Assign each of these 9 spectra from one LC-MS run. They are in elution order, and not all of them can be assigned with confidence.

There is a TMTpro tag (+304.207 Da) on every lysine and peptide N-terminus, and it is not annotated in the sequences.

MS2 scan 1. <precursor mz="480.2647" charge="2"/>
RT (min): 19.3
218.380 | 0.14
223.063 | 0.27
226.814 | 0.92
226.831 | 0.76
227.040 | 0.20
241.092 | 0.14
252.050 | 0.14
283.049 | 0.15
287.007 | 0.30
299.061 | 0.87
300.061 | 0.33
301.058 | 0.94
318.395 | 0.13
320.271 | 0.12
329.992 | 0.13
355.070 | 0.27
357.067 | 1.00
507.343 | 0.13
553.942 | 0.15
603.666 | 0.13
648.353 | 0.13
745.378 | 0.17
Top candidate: no reliable match
Neutral mass: 958.515 Da

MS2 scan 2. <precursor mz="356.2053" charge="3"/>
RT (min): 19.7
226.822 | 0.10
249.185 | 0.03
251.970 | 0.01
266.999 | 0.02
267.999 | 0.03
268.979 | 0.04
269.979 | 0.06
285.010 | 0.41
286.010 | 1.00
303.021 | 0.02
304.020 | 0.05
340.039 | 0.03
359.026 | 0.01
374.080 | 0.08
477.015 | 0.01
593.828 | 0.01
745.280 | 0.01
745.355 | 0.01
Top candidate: no reliable match
Neutral mass: 1065.594 Da

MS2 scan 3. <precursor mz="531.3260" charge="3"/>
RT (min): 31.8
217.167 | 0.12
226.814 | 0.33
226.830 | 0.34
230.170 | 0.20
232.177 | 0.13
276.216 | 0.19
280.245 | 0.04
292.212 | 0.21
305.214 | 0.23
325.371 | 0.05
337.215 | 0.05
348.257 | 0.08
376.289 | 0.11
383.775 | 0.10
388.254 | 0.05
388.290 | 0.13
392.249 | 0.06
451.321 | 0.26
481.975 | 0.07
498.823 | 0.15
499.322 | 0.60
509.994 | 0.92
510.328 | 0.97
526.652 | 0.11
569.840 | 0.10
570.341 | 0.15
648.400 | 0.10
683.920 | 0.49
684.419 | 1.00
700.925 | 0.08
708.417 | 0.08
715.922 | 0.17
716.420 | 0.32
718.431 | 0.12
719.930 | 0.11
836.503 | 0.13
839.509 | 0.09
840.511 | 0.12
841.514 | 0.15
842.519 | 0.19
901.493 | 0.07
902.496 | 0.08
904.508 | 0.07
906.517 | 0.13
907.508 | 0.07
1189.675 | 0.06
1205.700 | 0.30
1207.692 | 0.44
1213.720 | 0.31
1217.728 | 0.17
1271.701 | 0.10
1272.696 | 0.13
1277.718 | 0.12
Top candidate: no peptide assigned
Neutral mass: 1590.956 Da

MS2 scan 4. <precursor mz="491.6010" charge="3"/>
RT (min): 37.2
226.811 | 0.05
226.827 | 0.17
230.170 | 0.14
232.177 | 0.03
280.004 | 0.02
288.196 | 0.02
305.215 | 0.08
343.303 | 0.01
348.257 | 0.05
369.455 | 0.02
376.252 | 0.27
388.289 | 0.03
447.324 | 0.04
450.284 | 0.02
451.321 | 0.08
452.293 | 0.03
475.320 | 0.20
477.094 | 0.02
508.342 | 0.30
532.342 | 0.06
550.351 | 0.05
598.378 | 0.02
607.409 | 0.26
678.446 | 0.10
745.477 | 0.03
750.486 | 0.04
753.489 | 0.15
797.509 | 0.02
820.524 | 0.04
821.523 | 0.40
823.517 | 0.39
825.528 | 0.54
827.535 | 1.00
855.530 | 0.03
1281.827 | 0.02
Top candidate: unidentified
Neutral mass: 1471.781 Da

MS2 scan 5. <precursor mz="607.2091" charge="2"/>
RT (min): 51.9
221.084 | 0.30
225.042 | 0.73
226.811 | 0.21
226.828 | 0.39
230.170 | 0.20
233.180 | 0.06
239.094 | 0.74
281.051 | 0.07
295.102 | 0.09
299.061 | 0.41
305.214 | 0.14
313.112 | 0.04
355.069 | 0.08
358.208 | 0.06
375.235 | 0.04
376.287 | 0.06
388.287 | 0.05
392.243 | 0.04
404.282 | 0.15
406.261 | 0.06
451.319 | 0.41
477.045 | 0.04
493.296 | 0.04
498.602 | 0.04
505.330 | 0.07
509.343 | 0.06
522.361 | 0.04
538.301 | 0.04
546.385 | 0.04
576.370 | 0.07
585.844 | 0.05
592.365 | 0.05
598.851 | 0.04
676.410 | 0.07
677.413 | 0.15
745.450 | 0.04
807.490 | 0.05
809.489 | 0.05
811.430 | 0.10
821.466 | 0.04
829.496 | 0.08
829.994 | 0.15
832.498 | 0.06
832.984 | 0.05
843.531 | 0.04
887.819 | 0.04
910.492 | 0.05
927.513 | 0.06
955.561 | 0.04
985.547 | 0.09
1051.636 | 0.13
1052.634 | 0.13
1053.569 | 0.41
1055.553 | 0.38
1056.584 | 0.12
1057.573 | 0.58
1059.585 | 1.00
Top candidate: none found
Neutral mass: 1212.404 Da
A peptide near this m/z would explain some peaks: VTATYSLR/2 at m/z 607.86, with y3 375.235, b2 505.330, y4 538.301, b3 576.370, b4 677.413, y7 811.430, b6 927.513

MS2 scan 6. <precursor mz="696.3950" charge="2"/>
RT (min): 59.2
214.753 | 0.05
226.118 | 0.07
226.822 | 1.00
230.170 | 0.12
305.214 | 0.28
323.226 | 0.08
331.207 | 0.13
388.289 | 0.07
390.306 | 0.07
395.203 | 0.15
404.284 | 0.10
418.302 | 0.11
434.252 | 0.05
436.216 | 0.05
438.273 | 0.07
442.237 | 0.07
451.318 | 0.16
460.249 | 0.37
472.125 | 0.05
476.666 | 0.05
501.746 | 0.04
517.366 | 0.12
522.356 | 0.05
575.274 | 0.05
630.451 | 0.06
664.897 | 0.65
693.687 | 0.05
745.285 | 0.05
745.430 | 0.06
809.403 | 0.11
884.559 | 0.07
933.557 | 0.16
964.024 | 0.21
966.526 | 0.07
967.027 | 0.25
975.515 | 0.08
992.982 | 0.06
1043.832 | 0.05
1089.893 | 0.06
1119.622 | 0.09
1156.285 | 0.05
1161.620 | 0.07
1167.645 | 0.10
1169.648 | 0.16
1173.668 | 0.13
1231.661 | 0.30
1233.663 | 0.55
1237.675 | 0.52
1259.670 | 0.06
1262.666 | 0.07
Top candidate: no confident match
Neutral mass: 1390.775 Da

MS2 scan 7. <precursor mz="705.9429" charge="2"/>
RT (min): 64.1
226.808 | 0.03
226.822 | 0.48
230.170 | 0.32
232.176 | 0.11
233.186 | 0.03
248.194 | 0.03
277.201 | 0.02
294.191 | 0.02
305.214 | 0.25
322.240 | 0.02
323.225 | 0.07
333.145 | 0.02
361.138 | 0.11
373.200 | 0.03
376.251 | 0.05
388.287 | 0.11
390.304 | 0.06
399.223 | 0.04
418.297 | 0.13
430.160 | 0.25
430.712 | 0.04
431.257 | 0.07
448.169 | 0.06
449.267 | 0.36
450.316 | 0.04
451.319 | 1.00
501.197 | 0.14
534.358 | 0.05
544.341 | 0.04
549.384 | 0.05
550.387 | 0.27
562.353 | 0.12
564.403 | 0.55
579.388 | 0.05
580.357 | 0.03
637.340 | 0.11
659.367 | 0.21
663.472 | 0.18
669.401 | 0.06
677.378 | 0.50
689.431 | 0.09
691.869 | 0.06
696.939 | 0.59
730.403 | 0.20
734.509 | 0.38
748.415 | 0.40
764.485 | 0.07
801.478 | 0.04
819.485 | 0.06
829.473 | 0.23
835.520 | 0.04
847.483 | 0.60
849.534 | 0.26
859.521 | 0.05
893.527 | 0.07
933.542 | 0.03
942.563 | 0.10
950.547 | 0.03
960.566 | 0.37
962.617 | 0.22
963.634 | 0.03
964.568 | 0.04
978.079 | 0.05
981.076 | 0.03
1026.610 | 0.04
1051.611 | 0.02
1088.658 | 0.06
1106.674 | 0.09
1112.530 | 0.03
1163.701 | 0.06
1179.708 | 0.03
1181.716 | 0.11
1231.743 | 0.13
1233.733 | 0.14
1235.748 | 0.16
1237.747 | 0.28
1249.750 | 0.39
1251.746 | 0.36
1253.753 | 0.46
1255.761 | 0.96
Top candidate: GTVDAVLK (0.70)
Neutral mass: 1409.871 Da
Annotation: cleaved tag 305.214, internal-DAVL 399.223, y1 451.319, a3 534.358, b3-H2O 544.341, b3 562.353, y2 564.403, b4-H2O 659.367, y3 663.472, b4 677.378, prec-H2O(2+) 696.939, b5-H2O 730.403, y4 734.509, b5 748.415, a6 819.485, b6-H2O 829.473, b6 847.483, y5 849.534, b7-H2O 942.563, b7 960.566

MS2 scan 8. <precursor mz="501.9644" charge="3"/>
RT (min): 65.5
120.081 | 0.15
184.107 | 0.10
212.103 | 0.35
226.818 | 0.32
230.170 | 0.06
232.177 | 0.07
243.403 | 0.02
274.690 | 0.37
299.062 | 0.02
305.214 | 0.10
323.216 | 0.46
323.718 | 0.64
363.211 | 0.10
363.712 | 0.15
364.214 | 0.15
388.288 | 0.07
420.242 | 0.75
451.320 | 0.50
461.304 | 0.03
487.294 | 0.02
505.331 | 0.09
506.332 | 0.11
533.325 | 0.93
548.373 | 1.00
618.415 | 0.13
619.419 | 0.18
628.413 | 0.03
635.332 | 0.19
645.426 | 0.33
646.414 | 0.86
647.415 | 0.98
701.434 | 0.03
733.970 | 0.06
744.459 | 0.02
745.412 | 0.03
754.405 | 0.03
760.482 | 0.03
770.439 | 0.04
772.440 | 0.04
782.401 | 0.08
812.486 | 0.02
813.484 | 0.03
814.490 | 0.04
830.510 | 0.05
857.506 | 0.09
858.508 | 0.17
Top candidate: not identified
Neutral mass: 1502.871 Da

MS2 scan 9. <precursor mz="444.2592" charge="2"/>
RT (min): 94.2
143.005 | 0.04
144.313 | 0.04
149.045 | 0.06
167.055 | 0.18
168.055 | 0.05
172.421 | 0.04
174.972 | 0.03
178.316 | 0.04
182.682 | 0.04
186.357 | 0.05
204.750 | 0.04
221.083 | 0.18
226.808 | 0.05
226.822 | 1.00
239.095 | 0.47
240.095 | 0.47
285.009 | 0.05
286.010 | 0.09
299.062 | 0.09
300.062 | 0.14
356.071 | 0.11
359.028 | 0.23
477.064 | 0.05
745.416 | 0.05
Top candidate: unidentified
Neutral mass: 886.504 Da

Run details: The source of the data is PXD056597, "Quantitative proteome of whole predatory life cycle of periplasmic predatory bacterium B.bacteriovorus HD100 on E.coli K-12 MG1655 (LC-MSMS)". Sample source (organism): Bdellovibrio bacteriovorus HD100. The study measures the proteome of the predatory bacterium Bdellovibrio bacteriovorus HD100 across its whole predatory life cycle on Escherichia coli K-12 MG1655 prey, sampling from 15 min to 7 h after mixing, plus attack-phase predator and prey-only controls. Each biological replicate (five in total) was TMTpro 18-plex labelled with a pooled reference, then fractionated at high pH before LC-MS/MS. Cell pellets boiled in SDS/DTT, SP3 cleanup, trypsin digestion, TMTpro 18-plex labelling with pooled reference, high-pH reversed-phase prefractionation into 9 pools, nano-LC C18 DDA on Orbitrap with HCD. Recorded for this sample: strain: HD100 and K-12 MG1655; material: cell pellet; genotype: wild type; medium: Ca/HEPES buffer. Proteolytic enzyme: trypsin. These spectra were measured on Orbitrap Fusion Lumos.